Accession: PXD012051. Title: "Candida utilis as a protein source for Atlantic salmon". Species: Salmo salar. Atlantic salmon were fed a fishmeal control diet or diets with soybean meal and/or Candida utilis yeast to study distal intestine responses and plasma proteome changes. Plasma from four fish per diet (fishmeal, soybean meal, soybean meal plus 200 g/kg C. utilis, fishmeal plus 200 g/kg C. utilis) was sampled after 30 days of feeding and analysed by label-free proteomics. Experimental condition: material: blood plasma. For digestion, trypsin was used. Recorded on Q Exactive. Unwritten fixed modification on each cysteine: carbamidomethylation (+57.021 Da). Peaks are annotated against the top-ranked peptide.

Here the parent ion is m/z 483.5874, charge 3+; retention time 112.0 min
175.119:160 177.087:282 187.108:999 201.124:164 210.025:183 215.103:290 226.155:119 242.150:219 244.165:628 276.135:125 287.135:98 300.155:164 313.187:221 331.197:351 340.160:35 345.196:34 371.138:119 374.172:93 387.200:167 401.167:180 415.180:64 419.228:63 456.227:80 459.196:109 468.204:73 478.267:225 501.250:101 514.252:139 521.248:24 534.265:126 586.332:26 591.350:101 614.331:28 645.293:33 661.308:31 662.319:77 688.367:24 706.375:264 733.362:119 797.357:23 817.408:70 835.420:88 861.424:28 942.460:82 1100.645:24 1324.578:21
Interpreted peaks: 226.155 is y2-H2O | 242.150 is b2 | 244.165 is y2 | 300.155 is int GLE | 313.187 is b3 | 331.197 is y3 | 415.180 is int GLED | 478.267 is y4 | 501.250 is b5 | 591.350 is y5 | 614.331 is b6 | 688.367 is y6-H2O | 706.375 is y6 | 817.408 is y7-H2O | 835.420 is y7
Best hit: LQAMGLEDLFSPK (0.99)
Mods: none
Chemical formula: C65H105N15O20S
Calculated mass: 1447.7381 Da
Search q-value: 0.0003
Source protein: Antithrombin-III (antithrombin, Q9PTA8)
Position in protein: 355-367
Precursor neutral mass: 1447.740 Da
Order not shown by the fragments: L1-Q2, M4-G5, P12-K13